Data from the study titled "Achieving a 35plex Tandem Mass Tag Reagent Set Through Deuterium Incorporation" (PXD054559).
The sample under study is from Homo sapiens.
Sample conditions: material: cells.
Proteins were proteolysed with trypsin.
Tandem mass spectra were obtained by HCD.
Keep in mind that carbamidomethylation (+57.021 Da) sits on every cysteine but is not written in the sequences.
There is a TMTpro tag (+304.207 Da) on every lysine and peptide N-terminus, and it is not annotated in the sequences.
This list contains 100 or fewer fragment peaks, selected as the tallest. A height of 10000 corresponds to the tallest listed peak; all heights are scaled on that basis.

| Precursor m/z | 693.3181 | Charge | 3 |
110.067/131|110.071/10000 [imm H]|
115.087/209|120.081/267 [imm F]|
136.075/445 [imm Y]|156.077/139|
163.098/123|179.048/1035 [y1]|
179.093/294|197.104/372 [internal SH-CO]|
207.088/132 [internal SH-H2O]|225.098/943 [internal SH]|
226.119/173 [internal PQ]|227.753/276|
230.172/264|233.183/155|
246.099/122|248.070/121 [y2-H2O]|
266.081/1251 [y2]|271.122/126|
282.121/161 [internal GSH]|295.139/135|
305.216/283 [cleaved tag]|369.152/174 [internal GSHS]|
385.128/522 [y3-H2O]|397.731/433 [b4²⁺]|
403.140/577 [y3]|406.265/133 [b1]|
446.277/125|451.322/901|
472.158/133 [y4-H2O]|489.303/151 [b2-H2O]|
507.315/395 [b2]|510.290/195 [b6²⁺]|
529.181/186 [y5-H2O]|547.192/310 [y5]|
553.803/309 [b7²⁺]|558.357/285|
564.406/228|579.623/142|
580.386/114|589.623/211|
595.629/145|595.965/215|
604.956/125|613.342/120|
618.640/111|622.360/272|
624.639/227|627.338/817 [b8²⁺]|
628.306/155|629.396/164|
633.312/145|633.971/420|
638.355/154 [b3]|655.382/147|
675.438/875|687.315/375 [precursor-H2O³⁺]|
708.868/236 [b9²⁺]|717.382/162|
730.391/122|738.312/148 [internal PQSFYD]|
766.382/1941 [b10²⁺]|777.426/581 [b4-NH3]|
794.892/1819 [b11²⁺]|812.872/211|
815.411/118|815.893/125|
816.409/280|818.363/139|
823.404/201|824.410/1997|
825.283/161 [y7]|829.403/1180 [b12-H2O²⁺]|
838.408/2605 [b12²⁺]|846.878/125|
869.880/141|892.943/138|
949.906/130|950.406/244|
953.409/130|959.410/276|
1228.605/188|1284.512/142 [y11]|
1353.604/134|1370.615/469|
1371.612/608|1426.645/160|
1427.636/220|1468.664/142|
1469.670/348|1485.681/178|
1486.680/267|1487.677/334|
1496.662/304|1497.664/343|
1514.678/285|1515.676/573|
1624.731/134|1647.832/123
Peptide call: TTMRPQSFYDGSHSC [high]
Molecular formula: C81[13C]7H133N23[15N]2O29S2
Precursor mass error: +0.3 ppm
Explained intensity: 64%
Protein: S-methyl-5'-thioadenosine phosphorylase (MTAP, Q13126)
Location: 117-131
Taxon: Homo sapiens
Measured neutral mass: 2076.932 Da
Termini: one end was not made by the enzyme
Stretches of unproven order: P5-Q6